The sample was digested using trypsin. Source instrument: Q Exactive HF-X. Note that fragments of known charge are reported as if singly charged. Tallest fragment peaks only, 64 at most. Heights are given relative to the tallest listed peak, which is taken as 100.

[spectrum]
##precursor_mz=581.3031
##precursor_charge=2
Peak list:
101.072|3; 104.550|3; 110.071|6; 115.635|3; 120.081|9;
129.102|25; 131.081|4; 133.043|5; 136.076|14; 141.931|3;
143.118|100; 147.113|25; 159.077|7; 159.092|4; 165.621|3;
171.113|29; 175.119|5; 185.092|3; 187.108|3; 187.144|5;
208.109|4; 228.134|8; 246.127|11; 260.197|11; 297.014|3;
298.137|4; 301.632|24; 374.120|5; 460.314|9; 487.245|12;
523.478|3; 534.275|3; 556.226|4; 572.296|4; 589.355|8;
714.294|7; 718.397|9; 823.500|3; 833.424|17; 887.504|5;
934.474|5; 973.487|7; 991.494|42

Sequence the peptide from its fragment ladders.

The precursor appears at m/z 581.3031 with charge 2+; its neutral mass is 1160.592 Da.

y fragments, read from the C-terminus, starting with one water and one proton (19.018):
y1 147.113: +128.095 = K
y2 260.197: +113.084 = L/I
y4 460.314: +200.117 = possibly L/I + S, or T + V (order not shown)
y5 589.355: +129.041 = E
y6 718.397: +129.042 = E
y7 833.424: +115.027 = D
y8 934.474: +101.050 = T
y9 991.494: +57.020 = G
From the final y ion to the whole peptide (MH+): 170.10 = possibly A + V, or G + L/I (order not shown)

Take a proton (1.007) as the start and read the b series from the N-terminus:
b2 171.113: +170.106 = possibly A + V, or G + L/I (order not shown)
b3 228.134: +57.021 = G

Sequence with mass gaps: <gap 170.106>GTDEE<gap 200.117>LK. L stands for leucine or isoleucine, which have the same mass.

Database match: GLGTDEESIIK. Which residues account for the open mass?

Gap 170.106 -> GL (170.106)
Gap 200.117 -> SI (200.116)
Whole peptide: calculated 1160.592 Da, measured 1160.592.

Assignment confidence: 99%
Fragment ions: 143.118: a2; 991.494: y9; 171.113: b2; 147.113: y1; 129.102: y1-H2O; 833.424: y7; 487.245: y9-H2O^2+; 260.197: y2; 460.314: y4; 718.397: y6; 589.355: y5; 228.134: b3; 973.487: y9-H2O; 159.077: int GT; 934.474: y8; 374.120: int DEE; 572.296: prec-H2O^2+; 131.081: int GT-CO